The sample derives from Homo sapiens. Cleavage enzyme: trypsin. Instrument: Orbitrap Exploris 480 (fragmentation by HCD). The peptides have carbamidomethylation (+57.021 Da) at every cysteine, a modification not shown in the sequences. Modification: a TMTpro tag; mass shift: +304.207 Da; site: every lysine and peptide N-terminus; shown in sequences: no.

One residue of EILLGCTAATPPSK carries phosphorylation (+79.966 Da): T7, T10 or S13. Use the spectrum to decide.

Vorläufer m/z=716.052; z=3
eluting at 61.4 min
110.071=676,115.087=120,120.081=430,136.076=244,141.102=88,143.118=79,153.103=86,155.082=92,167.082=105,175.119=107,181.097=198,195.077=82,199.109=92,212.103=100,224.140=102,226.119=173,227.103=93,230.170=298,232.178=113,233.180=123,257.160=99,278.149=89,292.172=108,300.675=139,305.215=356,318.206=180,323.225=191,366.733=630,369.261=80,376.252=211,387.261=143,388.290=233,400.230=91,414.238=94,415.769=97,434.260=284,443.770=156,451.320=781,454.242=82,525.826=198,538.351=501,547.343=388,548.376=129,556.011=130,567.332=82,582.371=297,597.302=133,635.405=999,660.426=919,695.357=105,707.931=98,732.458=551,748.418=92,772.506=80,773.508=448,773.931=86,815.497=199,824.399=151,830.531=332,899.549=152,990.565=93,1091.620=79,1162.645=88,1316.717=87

What is seen for b7 at 1091.620 and b8 at 1162.645 fits T10 and does not fit T7. T10 accounts for y4^2 at 366.733, y3 at 635.405 and y4 at 732.458, which S13 cannot do. T10 is the site: EILLGCTAAT[Phospho]PPSK.

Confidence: near certain
Annotation:
cleaved tag: 305.22
y3^2: 318.21
y4^2: 366.73
b1: 434.26
y6-H3PO4^2: 443.77
y1: 451.32
y2: 538.35
b2: 547.34
y3: 635.41
b3: 660.43
y4: 732.46
b4: 773.51
y5-H3PO4: 815.50
b5: 830.53
b6: 990.57
b7: 1091.62
b8: 1162.65
b10-H3PO4: 1316.72